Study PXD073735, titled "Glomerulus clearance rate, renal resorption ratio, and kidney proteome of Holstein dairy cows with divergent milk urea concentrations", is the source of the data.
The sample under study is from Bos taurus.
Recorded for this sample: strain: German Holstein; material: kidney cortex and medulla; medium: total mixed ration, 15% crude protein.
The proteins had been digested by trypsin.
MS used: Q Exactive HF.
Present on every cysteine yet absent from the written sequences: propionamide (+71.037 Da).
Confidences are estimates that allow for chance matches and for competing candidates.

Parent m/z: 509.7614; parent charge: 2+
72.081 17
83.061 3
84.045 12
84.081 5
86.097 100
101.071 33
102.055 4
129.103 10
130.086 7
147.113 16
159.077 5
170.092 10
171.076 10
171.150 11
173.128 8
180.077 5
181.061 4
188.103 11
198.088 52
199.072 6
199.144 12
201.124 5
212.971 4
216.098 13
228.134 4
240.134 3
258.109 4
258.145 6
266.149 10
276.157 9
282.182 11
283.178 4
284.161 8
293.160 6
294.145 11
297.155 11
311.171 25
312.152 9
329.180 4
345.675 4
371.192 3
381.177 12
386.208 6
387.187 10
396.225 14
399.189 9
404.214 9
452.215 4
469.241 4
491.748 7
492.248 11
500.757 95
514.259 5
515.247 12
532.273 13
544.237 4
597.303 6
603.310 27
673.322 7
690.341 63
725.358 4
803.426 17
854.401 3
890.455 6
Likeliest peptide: QSLSQAQEK [likely]
Fragment ions:
84.045  E-H2O immonium
84.081  K-NH3 immonium
86.097  L/I immonium
101.071  a1
102.055  E immonium
129.103  y1-H2O
130.086  y1-NH3
147.113  y1
173.128  int(SL-CO)
188.103  a2
198.088  b2-H2O
199.072  b2-NH3
201.124  int(SL)
216.098  b2
258.109  int(QE)
258.145  y2-H2O
276.157  y2
311.171  b3-H2O
312.152  b3-NH3
329.180  b3
345.675  y6++
387.187  y3-NH3
399.189  b4-NH3
404.214  y3
500.757  p-H2O++
597.303  b6-H2O
603.310  y5
673.322  y6-NH3
690.341  y6
725.358  b7-H2O
803.426  y7
854.401  b8-H2O
890.455  y8